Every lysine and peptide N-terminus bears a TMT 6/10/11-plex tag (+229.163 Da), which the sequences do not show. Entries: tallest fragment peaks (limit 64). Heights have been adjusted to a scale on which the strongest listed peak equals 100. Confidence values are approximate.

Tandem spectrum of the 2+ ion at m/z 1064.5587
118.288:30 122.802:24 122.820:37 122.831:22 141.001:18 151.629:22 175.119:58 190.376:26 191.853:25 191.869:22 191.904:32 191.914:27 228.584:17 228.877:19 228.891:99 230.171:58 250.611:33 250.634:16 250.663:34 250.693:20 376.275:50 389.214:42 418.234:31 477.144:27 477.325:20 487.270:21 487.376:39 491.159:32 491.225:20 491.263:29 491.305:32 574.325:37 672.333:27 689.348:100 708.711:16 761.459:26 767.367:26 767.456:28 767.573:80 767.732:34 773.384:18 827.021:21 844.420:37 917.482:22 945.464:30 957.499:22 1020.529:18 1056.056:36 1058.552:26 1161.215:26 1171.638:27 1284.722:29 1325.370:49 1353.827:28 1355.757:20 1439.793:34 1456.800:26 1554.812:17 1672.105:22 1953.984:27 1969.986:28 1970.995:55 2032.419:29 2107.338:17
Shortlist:
* GMGVDQQLLLATPADVDR | high, 90%
Mods: only the fixed ones; Precursor error: -7.9 ppm; Matched intensity: 33%; Backbone bonds with an ion: 11 of 17; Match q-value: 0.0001; Residues the ladder does not order: G1-M2, G3-V4, P13-D15, V16-D17
Peaks accounted for:
  175.12 y1
  230.17 whole tag
  389.21 y3
  418.23 b2
  574.33 b4
  672.33 y6
  689.35 b5
  773.38 y7
  844.42 y8
  945.46 b7
  957.50 y9
  1056.06 precursor-NH3++
  1058.55 b8
  1171.64 b9
  1284.72 b10
  1355.76 b11
  1439.79 y13
  1456.80 b12
  1554.81 y14

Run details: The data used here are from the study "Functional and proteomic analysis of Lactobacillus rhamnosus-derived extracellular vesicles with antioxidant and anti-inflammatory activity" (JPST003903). Sample origin: Lacticaseibacillus rhamnosus. Recorded for this sample: strain: BS-Pro-8 (KCTC 15876BP); material: bacterial vesicles (extracellular vesicles and cell-derived vesicles, pooled); method: TMT 6-plex, nano-LC C18, Orbitrap Exploris 480; tmt channels: extracellular vesicles and cell-derived vesicles. The enzyme used for digestion was trypsin. Fragmentation was done with HCD.